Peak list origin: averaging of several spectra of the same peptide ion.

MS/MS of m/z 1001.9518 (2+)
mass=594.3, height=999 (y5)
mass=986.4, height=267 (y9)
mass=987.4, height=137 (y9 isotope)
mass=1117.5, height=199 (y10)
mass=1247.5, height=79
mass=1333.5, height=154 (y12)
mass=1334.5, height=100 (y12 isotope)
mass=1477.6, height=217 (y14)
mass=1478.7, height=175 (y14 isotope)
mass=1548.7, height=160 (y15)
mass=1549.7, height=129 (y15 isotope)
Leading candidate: YYQAGSSEMFGSTPPPQR
ID confidence: 0.90
Monoisotopic mass: 2001.8891 Da; Share of listed intensity explained: 97%

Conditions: Organism(s): Zea mays. The spectra were recorded with HCD fragmentation. Fragments were measured at unit resolution, so match them within 0.5 m/z.